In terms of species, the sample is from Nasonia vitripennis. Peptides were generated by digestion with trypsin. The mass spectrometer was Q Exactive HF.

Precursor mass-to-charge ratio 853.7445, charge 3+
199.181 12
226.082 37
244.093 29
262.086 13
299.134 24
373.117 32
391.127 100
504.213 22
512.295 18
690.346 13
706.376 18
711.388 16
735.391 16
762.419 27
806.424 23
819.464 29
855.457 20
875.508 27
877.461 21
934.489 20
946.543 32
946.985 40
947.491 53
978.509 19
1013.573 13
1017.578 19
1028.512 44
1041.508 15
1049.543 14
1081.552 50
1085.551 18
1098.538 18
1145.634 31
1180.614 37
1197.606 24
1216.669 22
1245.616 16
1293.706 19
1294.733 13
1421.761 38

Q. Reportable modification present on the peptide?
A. Yes, this peptide carries acetylation on the N-terminus and oxidation on M3.

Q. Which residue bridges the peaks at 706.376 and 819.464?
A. A residue mass of 113.084, that of leucine or isoleucine (L/I), matches the observed gap of 113.088.

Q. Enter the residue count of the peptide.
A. Residue count: 23.

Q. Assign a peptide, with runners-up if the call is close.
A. [+42.0106]-SNM[+15.9949]LYGGDEIGALVFDLGHHSLR
How sure: 99%

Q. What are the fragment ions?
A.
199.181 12 unassigned
226.082 37 b_2-H2O
244.093 29 b_2
262.086 13 int. NM[+15.9949]
299.134 24 unassigned
373.117 32 b_3-H2O
391.127 100 b_3
504.213 22 b_4
512.295 18 y_4
690.346 13 unassigned
706.376 18 y_6
711.388 16 y_13 2+
735.391 16 unassigned
762.419 27 unassigned
806.424 23 unassigned
819.464 29 y_7
855.457 20 unassigned
875.508 27 unassigned
877.461 21 unassigned
934.489 20 y_8
946.543 32 unassigned
946.985 40 y_18 2+
947.491 53 y_18 2+ M+1
978.509 19 unassigned
1013.573 13 unassigned
1017.578 19 unassigned
1028.512 44 y_19 2+
1041.508 15 unassigned
1049.543 14 unassigned
1081.552 50 y_9
1085.551 18 unassigned
1098.538 18 unassigned
1145.634 31 unassigned
1180.614 37 y_10
1197.606 24 unassigned
1216.669 22 unassigned
1245.616 16 unassigned
1293.706 19 y_11
1294.733 13 unassigned
1421.761 38 y_13

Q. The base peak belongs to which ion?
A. The signal at m/z 391.127 corresponds to b_3, namely the first 3 residues (SNM), charge 1+.

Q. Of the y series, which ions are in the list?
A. y4, y6, y7, y8, y9, y10, y11, y13, y18 and y19.

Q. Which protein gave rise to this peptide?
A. Actin-like protein 6A (100117771, A0A7M7HD31), residues 2 to 24 (other genes whose proteins hold it: 1).

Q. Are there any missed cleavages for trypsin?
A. No, none.